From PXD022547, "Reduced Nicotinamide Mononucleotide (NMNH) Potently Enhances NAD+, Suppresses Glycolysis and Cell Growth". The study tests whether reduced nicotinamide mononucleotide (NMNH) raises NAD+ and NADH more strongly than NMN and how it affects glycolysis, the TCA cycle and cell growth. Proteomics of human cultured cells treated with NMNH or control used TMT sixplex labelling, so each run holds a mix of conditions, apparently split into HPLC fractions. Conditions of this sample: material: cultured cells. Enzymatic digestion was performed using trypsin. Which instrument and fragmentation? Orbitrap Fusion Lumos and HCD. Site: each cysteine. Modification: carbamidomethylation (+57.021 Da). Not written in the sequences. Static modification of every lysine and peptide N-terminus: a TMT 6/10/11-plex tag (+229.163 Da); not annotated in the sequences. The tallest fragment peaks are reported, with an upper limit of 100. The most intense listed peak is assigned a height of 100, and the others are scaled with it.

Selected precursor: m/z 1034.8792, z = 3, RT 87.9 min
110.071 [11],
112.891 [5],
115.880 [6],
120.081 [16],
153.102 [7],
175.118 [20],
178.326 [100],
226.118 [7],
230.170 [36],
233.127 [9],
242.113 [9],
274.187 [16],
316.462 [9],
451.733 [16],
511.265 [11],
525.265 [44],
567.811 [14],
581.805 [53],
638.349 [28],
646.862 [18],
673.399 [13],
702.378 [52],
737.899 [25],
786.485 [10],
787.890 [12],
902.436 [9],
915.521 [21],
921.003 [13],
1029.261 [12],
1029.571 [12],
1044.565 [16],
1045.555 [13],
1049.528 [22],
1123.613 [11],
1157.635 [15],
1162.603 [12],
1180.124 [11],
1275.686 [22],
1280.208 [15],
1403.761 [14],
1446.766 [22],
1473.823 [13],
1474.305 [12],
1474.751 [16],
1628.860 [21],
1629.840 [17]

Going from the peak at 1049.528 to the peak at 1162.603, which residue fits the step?
The spacing comes out at 113.075. That corresponds to leucine or isoleucine (L/I), residue mass 113.084.

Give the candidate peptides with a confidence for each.
RGDESQFLLQAPGSTELEELTVQVAR
Estimated confidence: 99%

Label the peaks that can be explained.
y1 175.118
y6 673.399
y7 786.485
y8 915.521
y9 1044.565
y10 1157.635
y13 1474.751
b6++ 451.733
b7 1049.528
b7++ 525.265
b8 1162.603
b8++ 581.805
b9 1275.686
b9++ 638.349
b10 1403.761
b10++ 702.378
b11++ 737.899
b13 1628.860
internal APG 226.118
internal PGS 242.113
immonium F 120.081
intact tag 230.170